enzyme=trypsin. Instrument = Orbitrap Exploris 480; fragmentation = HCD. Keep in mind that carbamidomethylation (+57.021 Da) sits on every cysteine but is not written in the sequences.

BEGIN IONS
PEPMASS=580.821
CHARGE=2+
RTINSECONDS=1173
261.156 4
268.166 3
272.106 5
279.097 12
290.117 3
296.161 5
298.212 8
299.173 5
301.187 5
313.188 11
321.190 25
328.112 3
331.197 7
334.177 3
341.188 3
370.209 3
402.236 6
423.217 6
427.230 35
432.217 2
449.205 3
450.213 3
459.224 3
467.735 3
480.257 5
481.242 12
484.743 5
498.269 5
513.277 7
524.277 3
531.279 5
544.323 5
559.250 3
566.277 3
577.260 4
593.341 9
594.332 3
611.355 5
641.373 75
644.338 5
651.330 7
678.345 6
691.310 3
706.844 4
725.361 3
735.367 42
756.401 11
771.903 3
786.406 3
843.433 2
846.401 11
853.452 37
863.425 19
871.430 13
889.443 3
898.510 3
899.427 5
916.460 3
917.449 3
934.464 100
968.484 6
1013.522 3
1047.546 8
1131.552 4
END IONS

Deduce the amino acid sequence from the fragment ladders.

A neutral mass of 1159.627 Da follows from the precursor at m/z 580.821 with charge 2+.

From a start of water plus a proton (19.018), the y ions read from the C-terminal end:
y ion 331.197: +312.179 = a stretch that the mass alone does not identify
y ion 402.236: +71.039 = A
y ion 531.279: +129.043 = E
y ion 678.345: +147.066 = F
y ion 735.367: +57.022 = G
y ion 863.425: +128.058 = Q
y ion 934.464: +71.039 = A
y ion 1047.546: +113.082 = L/I
What remains between the final y ion and the whole peptide (MH+)? 113.09 = L/I

Sequence with mass gaps: LLAQGFEA[gap 312.179]. Mass does not tell L from I, so L stands for either.

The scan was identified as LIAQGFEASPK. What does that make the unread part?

The gap of 312.179 is SPK, calculated 312.180.
Calculated mass 1159.624 Da; observed 1159.627 Da.

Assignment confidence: near certain, 99%
Peak assignments:
298.21: b3
313.19: y3-H2O
331.20: y3
370.21: IAQG internal
402.24: y4
432.22: y8²⁺
459.22: y9-NH3²⁺
467.74: y9²⁺
524.28: y10²⁺
531.28: y5
678.35: y6
735.37: y7
846.40: y8-NH3
863.43: y8
916.46: y9-H2O
934.46: y9
1047.55: y10
Likely co-fragmented peptide: QALQGLYDPDPSRPGK (3+, m/z 581.30): y3 301.19, b5 498.27, y5 544.32, b6 611.36, y6 641.37, y7 756.40, y8 853.45, b8 889.44, y9 968.48